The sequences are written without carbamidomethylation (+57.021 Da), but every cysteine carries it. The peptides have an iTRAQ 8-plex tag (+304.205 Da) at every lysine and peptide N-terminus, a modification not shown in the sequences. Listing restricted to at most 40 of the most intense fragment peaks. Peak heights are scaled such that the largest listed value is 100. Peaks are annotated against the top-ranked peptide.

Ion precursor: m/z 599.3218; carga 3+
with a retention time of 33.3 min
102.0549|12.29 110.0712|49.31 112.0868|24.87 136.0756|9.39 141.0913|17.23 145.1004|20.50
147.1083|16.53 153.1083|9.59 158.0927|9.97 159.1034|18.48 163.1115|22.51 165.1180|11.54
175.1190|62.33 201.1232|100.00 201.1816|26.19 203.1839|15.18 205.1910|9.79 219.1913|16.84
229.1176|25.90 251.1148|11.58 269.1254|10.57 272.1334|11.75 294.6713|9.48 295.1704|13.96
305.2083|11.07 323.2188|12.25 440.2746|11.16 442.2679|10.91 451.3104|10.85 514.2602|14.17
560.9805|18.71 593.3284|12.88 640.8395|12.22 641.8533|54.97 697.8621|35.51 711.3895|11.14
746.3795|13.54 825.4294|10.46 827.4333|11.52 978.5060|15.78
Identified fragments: 175.1190 [y1]; 978.5060 [y8]; 640.8395 [b8^2+]; 697.8621 [b9^2+]; 158.0927 [y1-17]; 272.1334 [y2-17]; 593.3284 [parent-18^3+]; 102.0549 [imm. E]; 112.0868 [imm. R-17]; 136.0756 [imm. Y]
Ranked matches:
1. DIERPTYTNLNR [0.60]

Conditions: The biological material was derived from Capra hircus. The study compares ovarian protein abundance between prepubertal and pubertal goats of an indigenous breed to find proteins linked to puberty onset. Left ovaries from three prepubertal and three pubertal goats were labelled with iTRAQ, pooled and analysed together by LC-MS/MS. Recorded for this sample: strain: Anhui white goat; material: ovary; itraq mix: prepubertal and pubertal ovaries. Protein cleavage by trypsin. The spectra were recorded on Q Exactive HF.